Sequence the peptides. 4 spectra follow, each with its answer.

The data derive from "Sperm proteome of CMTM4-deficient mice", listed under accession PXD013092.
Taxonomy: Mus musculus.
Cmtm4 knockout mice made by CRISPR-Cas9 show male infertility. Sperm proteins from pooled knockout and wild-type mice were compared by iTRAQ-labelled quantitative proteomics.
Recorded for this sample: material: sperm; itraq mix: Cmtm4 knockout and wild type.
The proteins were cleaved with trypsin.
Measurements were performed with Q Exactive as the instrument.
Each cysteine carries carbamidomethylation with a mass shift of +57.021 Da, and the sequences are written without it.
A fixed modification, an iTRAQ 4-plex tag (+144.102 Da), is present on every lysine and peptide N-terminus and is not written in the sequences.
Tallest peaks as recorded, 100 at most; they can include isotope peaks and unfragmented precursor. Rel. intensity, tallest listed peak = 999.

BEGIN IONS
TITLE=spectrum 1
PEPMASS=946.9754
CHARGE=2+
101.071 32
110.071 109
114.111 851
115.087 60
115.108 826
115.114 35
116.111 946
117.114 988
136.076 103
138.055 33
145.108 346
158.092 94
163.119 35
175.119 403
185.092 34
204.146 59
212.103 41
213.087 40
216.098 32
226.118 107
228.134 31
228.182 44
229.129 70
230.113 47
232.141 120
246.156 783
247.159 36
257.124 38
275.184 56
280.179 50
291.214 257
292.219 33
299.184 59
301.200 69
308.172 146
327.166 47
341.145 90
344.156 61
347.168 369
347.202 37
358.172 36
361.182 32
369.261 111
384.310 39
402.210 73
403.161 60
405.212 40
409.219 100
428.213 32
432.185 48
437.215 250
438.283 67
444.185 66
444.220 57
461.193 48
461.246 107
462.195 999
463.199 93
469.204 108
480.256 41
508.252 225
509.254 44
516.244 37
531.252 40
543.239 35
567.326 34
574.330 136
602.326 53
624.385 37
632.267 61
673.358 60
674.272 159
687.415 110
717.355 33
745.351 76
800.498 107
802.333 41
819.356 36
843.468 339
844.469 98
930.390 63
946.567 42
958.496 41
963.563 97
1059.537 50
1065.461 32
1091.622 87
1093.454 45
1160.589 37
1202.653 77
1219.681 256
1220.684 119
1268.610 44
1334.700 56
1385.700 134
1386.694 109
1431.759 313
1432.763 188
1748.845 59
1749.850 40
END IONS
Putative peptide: SDDPDQQYLILNTAR 0.99
Mods: only the fixed ones
Mass error: -1.9 ppm
Matched intensity: 72%
Protein: Vacuolar protein sorting-associated protein 35 (Vps35, Q9EQH3)
Taxon: Mus musculus
Order not shown by the fragments: none
Fragment matches: 101.071 Imm-Q; 114.111 reporter; 115.108 reporter; 115.114 reporter; 116.111 reporter; 117.114 reporter; 136.076 Imm-Y; 145.108 tag ion; 158.092 y1-NH3+; 175.119 y1+; 185.092 int. DP-CO; 204.146 a1+; 213.087 int. DP; 216.098 int. NT; 228.134 int. LN; 229.129 y2-NH3+; 232.141 b1+; 246.156 y2+; 247.159 y2+ iso1; 257.124 int. QQ; 341.145 int. PDQ; 347.168 b2+; 347.202 y3+; 405.212 int. QYL; 444.185 b3-H2O+; 444.220 y4-NH3+; 461.246 y4+; 462.195 b3+; 463.199 b3+ iso1; 469.204 int. PDQQ; 574.330 y5+; 632.267 int. PDQQY; 674.272 b5+; 687.415 y6+; 745.351 int. PDQQYL; 800.498 y7+; 802.333 b6+; 930.390 b7+; 963.563 y8+; 1065.461 a8+; 1091.622 y9+; 1093.454 b8+; 1202.653 y10-NH3+; 1219.681 y10+; 1220.684 y10+ iso1; 1334.700 y11+; 1431.759 y12+; 1432.763 y12+ iso1

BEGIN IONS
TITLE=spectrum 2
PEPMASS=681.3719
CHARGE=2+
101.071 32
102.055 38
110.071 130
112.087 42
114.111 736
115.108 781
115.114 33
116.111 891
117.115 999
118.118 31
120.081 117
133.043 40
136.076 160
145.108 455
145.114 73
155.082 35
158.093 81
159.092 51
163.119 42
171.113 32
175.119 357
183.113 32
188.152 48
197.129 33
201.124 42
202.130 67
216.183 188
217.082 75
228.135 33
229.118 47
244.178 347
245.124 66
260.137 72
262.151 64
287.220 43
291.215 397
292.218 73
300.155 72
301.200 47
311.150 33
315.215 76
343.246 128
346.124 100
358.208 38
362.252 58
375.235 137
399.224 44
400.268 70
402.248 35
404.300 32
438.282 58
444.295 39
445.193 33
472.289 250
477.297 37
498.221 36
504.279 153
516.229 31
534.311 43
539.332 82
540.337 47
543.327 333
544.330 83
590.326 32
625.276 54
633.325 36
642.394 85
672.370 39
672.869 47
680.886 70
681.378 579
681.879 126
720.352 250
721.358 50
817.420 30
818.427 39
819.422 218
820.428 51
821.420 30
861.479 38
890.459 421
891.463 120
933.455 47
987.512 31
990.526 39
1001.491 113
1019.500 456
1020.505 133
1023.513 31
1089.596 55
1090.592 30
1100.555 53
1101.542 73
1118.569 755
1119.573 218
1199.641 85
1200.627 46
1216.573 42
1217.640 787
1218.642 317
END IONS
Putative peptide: VVEAVSEELSR 0.99
Mods: only the fixed ones
Mass error: -2.0 ppm
Matched intensity: 73%
Protein: Exocyst complex component 2 (Exoc2, Q9D4H1)
Taxon: Mus musculus
Order not shown by the fragments: none
Fragment matches: 102.055 Imm-E; 112.087 Imm-R-NH3; 114.111 reporter; 115.108 reporter; 115.114 reporter; 116.111 reporter; 117.115 reporter; 118.118 reporter iso1; 145.108 tag ion; 158.093 y1-NH3+; 171.113 int. AV; 175.119 y1+; 183.113 int. LS-H2O; 201.124 int. LS; 216.183 a1+; 217.082 int. SE; 229.118 int. VE; 244.178 b1+; 245.124 y2-NH3+; 262.151 y2+; 300.155 int. VEA; 343.246 b2+; 346.124 int. SEE; 358.208 y3-NH3+; 375.235 y3+; 399.224 int. VEAV; 444.295 a3+; 445.193 int. VSEE; 472.289 b3+; 504.279 y4+; 543.327 b4+; 544.330 b4+ iso1; 633.325 y5+; 642.394 b5+; 672.370 prec-H2O++; 672.869 prec-H2O++ iso1; 681.378 prec++; 681.879 prec++ iso1; 720.352 y6+; 721.358 y6+ iso1; 819.422 y7+; 820.428 y7+ iso1; 890.459 y8+; 891.463 y8+ iso1; 987.512 b8+; 1001.491 y9-H2O+; 1019.500 y9+; 1020.505 y9+ iso1; 1100.555 y10-H2O+; 1101.542 y10-NH3+; 1118.569 y10+; 1119.573 y10+ iso1

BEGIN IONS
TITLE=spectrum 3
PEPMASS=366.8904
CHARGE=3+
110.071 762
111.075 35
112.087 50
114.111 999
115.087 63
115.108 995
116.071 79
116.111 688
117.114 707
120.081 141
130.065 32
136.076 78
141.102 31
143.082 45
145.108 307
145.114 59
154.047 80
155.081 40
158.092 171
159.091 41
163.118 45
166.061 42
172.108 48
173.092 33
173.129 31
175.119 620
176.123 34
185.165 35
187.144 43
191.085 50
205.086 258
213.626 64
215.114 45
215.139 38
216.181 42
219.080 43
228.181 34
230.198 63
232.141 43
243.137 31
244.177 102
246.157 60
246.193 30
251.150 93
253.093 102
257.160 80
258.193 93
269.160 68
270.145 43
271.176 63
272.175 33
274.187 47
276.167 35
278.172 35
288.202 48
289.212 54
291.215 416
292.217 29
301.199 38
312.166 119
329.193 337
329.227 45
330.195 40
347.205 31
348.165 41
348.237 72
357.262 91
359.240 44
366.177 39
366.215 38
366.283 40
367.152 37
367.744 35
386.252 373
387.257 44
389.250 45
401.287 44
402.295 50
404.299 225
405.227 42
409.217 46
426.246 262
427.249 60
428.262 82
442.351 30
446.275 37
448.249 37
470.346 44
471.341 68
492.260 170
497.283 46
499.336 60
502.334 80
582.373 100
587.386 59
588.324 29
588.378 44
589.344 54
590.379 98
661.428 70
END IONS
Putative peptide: VLLHSMVR 0.99
Mods: only the fixed ones
Mass error: -0.7 ppm
Matched intensity: 51%
Protein: Valine--tRNA ligase, mitochondrial (Vars2, Q3U2A8)
Taxon: Mus musculus
Order not shown by the fragments: none
Fragment matches: 110.071 Imm-H; 111.075 Imm-H iso1; 112.087 Imm-R-NH3; 114.111 reporter; 115.108 reporter; 116.111 reporter; 117.114 reporter; 145.108 tag ion; 158.092 y1-NH3+; 175.119 y1+; 176.123 y1+ iso1; 216.181 a1+; 244.177 b1+; 257.160 y2-NH3+; 274.187 y2+; 357.262 b2+; 405.227 y3+; 442.351 a3+; 470.346 b3+; 492.260 y4+

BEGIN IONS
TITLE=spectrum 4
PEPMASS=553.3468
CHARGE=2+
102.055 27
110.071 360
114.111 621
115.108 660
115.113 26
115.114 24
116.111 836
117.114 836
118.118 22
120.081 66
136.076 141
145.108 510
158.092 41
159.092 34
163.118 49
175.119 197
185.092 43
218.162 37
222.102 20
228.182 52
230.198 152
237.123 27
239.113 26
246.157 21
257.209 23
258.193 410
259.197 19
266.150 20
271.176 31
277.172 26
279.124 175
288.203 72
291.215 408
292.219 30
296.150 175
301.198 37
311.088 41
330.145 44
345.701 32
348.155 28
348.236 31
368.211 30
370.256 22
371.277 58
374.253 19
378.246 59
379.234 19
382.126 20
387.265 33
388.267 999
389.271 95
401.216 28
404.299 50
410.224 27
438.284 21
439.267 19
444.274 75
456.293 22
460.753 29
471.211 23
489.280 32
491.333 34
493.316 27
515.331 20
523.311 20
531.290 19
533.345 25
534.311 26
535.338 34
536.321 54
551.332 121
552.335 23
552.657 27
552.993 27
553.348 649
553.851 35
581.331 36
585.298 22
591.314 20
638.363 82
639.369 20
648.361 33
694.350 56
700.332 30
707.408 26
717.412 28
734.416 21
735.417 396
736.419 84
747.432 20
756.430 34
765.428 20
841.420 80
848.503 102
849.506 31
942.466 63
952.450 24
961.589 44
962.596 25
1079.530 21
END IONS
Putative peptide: ILPSYPK 0.98
Mods: only the fixed ones
Mass error: +0.3 ppm
Matched intensity: 72%
Protein: Adenylate kinase 8 (Ak8, Q32M07)
Taxon: Mus musculus
Order not shown by the fragments: none
Fragment matches: 114.111 reporter; 115.108 reporter; 115.113 reporter; 115.114 reporter; 116.111 reporter; 117.114 reporter; 118.118 reporter iso1; 136.076 Imm-Y; 145.108 tag ion; 185.092 int. PS; 230.198 a1+; 258.193 b1+; 259.197 b1+ iso1; 291.215 y1+; 292.219 y1+ iso1; 330.145 int. PSY-H2O; 348.155 int. PSY; 368.211 y5++; 370.256 y2-H2O+; 371.277 b2+; 388.267 y2+; 389.271 y2+ iso1; 534.311 y3-NH3+; 551.332 y3+; 552.335 y3+ iso1; 553.348 prec++; 553.851 prec++ iso1; 638.363 y4+; 639.369 y4+ iso1; 717.412 y5-H2O+; 735.417 y5+; 736.419 y5+ iso1; 848.503 y6+; 849.506 y6+ iso1